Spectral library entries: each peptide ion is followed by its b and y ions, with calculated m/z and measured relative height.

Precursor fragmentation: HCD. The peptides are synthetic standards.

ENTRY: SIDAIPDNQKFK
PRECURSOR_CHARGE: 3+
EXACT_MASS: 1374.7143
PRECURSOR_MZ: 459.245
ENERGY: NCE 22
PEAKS
pic 201.123 intensité 22 (b2)
pic 316.150 intensité 5 (b3)
pic 332.692 intensité 1 (y5^2+)
pic 387.187 intensité 3 (b4)
pic 438.732 intensité 54 (y7^2+)
pic 495.274 intensité 12 (y8^2+)
pic 530.793 intensité 8 (y9^2+)
pic 588.306 intensité 100 (y10^2+)
pic 644.848 intensité 1 (y11^2+)
pic 664.378 intensité 2 (y5)
pic 779.405 intensité 1 (y6)
pic 876.457 intensité 55 (y7)

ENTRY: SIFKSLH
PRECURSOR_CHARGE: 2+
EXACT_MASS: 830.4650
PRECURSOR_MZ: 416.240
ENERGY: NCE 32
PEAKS
pic 156.077 intensité 100 (y1)
pic 201.123 intensité 26 (b2)
pic 242.648 intensité 2 (y4^2+)
pic 269.161 intensité 24 (y2)
pic 316.182 intensité 23 (y5^2+)
pic 348.192 intensité 1 (b3)
pic 356.193 intensité 50 (y3)
pic 372.724 intensité 6 (y6^2+)
pic 476.287 intensité 15 (b4)
pic 484.288 intensité 35 (y4)
pic 563.319 intensité 3 (b5)
pic 631.356 intensité 73 (y5)
pic 744.440 intensité 1 (y6)

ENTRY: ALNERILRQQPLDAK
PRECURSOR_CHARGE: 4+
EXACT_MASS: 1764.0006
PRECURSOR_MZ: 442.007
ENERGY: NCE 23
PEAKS
pic 147.113 intensité 2 (y1)
pic 185.128 intensité 7 (b2)
pic 218.150 intensité 17 (y2)
pic 408.239 intensité 1 (b10^3+)
pic 489.619 intensité 3 (y12^3+)
pic 516.627 intensité 1 (b13^3+)
pic 527.634 intensité 100 (y13^3+)
pic 534.812 intensité 1 (y9^2+)
pic 543.314 intensité 1 (y5)
pic 565.328 intensité 31 (y14^3+)
pic 611.854 intensité 6 (b10^2+)

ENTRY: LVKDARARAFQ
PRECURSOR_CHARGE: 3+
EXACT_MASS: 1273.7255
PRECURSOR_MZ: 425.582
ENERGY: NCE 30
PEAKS
pic 147.076 intensité 8 (y1)
pic 213.160 intensité 5 (b2)
pic 294.145 intensité 1 (y2)
pic 410.233 intensité 97 (y7^2+)
pic 456.282 intensité 9 (b4)
pic 467.746 intensité 14 (y8^2+)
pic 531.794 intensité 100 (y9^2+)
pic 581.328 intensité 73 (y10^2+)
pic 592.320 intensité 2 (y5)

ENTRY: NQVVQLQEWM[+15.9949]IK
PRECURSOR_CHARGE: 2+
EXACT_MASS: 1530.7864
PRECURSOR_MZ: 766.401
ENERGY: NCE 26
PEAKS
pic 147.113 intensité 13 (y1)
pic 243.109 intensité 99 (b2)
pic 260.197 intensité 8 (y2)
pic 342.177 intensité 100 (b3)
pic 407.232 intensité 15 (y3)
pic 441.246 intensité 30 (b4)
pic 569.304 intensité 7 (b5)
pic 593.312 intensité 16 (y4)
pic 595.816 intensité 4 (y9^2+)
pic 645.350 intensité 4 (y10^2+)
pic 682.388 intensité 16 (b6)
pic 722.354 intensité 19 (y5)
pic 850.413 intensité 39 (y6)
pic 939.489 intensité 5 (b8)
pic 963.497 intensité 41 (y7)
pic 1091.555 intensité 75 (y8)
pic 1190.624 intensité 98 (y9)
pic 1272.604 intensité 4 (b10)
pic 1289.692 intensité 51 (y10)
pic 1385.688 intensité 4 (b11)

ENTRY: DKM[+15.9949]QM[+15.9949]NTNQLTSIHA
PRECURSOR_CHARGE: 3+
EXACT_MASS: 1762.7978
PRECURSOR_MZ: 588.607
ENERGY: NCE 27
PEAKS
pic 227.114 intensité 41 (y2)
pic 244.129 intensité 12 (b2)
pic 264.642 intensité 6 (y5^2+)
pic 321.184 intensité 2 (y6^2+)
pic 333.633 intensité 3 (b5^2+)
pic 340.198 intensité 8 (y3)
pic 385.214 intensité 3 (y7^2+)
pic 390.654 intensité 5 (b6^2+)
pic 391.165 intensité 4 (b3)
pic 427.230 intensité 26 (y4)
pic 441.178 intensité 25 (b7^2+)
pic 442.235 intensité 4 (y8^2+)
pic 498.200 intensité 18 (b8^2+)
pic 519.223 intensité 8 (b4)
pic 528.278 intensité 100 (y5)
pic 562.229 intensité 45 (b9^2+)
pic 618.771 intensité 10 (b10^2+)
pic 641.362 intensité 56 (y6)
pic 666.259 intensité 9 (b5)
pic 769.420 intensité 23 (y7)
pic 780.302 intensité 9 (b6)
pic 881.349 intensité 7 (b7)
pic 883.463 intensité 17 (y8)
pic 995.392 intensité 8 (b8)
pic 1123.451 intensité 5 (b9)

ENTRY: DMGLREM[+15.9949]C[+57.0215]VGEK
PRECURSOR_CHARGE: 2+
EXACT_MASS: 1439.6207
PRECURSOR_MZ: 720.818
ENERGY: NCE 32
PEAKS
pic 147.113 intensité 82 (y1)
pic 247.075 intensité 17 (b2)
pic 276.155 intensité 24 (y2)
pic 304.096 intensité 22 (b3)
pic 333.177 intensité 100 (y3)
pic 425.183 intensité 3 (b7^2+)
pic 432.245 intensité 20 (y4)
pic 505.199 intensité 9 (b8^2+)
pic 512.731 intensité 3 (y8^2+)
pic 569.273 intensité 5 (y9^2+)
pic 573.281 intensité 18 (b5)
pic 583.244 intensité 3 (b10^2+)
pic 592.276 intensité 17 (y5)
pic 597.784 intensité 12 (y10^2+)
pic 663.304 intensité 89 (y11^2+)
pic 702.324 intensité 14 (b6)
pic 739.311 intensité 7 (y6)
pic 849.359 intensité 17 (b7)
pic 868.354 intensité 5 (y7)
pic 1009.390 intensité 18 (b8)
pic 1024.455 intensité 4 (y8)
pic 1108.458 intensité 21 (b9)
pic 1165.480 intensité 24 (b10)
pic 1194.561 intensité 7 (y10)
pic 1294.522 intensité 33 (b11)